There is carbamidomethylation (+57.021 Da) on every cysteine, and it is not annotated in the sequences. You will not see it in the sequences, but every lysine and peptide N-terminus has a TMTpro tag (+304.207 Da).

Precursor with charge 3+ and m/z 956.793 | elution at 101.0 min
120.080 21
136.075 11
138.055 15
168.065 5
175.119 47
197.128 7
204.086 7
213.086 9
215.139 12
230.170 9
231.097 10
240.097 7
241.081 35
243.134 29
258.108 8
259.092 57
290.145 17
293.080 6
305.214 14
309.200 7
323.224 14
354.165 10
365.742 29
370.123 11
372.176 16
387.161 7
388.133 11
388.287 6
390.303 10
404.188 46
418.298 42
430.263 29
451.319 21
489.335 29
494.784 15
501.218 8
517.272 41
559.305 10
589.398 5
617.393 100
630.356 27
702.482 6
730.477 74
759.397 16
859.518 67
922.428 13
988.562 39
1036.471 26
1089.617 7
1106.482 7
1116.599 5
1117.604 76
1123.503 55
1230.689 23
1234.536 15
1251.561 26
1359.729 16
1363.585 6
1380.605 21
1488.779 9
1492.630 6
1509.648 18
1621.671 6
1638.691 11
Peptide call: IAQLEEELEEEQSNM[+31.9898]ELLNDR
Chance of being right: 0.90
Cleavages seen: 20 of 20; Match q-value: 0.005; Species: Homo sapiens; Neutral mass: 2867.357 Da; Order taken from the database: none
Peak identities:
ion	m/z
y1	175.12
LE-CO internal	215.14
EE-CO internal	231.10
EQ-H2O internal	240.10
EE-H2O internal	241.08
LE internal	243.13
EQ internal	258.11
EE internal	259.09
y2	290.15
M[+31.9898]E internal	293.08
intact tag	305.21
LEE-H2O internal	354.17
EEE-H2O internal	370.12
LEE internal	372.18
y3-NH3	387.16
EEE internal	388.13
a1	390.30
y3	404.19
b1	418.30
b2	489.34
LEEE internal	501.22
y4	517.27
a3	589.40
b3	617.39
y5	630.36
a4	702.48
b4	730.48
y6	759.40
b5	859.52
y7	922.43
b6	988.56
y8	1036.47
y9-NH3	1106.48
b7	1117.60
y9	1123.50
b8	1230.69
y10-NH3	1234.54
y10	1251.56
b9	1359.73
y11-NH3	1363.59
y11	1380.61
b10	1488.78
y12-NH3	1492.63
y12	1509.65
y13-NH3	1621.67
y13	1638.69

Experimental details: The sample was obtained from Homo sapiens. Protease: trypsin. Acquisition: HCD on Orbitrap Exploris 480.